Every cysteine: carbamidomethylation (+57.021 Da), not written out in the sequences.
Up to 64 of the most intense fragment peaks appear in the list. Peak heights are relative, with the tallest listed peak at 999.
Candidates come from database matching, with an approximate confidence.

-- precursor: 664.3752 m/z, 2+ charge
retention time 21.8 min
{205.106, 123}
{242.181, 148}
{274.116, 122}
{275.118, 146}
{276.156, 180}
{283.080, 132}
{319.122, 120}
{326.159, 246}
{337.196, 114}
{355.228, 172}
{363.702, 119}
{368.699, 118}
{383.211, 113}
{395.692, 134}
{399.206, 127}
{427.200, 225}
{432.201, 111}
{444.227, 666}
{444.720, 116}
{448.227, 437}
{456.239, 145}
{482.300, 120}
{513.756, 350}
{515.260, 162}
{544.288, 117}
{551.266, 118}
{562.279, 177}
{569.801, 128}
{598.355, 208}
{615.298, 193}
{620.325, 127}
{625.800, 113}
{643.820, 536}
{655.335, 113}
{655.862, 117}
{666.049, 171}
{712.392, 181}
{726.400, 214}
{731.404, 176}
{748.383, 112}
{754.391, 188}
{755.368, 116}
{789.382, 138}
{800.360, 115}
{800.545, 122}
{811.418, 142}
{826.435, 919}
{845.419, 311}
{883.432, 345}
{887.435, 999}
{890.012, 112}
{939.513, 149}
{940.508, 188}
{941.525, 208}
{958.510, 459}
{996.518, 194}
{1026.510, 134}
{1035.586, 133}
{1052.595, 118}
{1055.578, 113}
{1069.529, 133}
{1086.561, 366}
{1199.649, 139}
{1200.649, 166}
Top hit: KLQLDNNIIEK - 0.99
Modified residues: none
Molecular formula: C58H102N16O19
Error: -11.2 ppm
Explained intensity: 31%
Bond coverage: 9 of 10
Neutral mass: 1326.736 Da
Peak identities: {"b(2)": 242.181, "y(2)": 276.156, "int LQL": 355.228, "b(5)": 598.355, "precursor-NH3 2+": 655.862, "b(6)": 712.392, "b(7)": 826.435, "y(7)": 845.419, "b(8)": 939.513, "y(8)-H2O": 940.508, "y(8)": 958.510, "b(9)-NH3": 1035.586, "b(9)": 1052.595, "y(9)-NH3": 1069.529, "y(9)": 1086.561, "y(10)": 1199.649, "y(10) 13C": 1200.649}

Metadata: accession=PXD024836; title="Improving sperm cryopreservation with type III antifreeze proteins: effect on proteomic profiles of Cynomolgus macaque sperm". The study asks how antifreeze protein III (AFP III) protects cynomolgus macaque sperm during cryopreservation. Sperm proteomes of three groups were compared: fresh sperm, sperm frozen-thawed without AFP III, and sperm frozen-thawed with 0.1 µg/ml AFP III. Sample details: organism: Macaca fascicularis; material: sperm. Proteolysis was carried out with trypsin. Acquisition instrument: timsTOF Pro.